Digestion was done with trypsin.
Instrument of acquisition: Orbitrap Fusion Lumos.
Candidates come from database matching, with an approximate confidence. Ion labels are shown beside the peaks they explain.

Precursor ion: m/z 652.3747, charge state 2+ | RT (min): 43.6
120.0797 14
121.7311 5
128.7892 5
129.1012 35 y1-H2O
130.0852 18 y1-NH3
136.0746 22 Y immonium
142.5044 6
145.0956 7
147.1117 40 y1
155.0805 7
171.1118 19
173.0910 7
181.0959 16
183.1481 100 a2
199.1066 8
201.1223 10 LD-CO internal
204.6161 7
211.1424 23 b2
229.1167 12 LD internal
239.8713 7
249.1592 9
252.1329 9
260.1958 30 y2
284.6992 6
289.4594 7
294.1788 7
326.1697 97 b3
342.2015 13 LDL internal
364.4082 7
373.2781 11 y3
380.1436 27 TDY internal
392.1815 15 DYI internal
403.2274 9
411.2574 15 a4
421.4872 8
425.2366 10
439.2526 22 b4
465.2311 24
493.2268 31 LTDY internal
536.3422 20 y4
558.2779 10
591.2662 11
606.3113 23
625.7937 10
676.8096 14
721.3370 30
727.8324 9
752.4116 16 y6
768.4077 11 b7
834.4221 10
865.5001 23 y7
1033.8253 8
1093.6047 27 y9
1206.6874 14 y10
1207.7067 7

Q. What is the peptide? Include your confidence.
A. PLDLLTDYIIK
How sure: 0.99

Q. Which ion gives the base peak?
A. That peak, m/z 183.1481, is a2: the first 2 residues (PL), charge 1+, minus CO.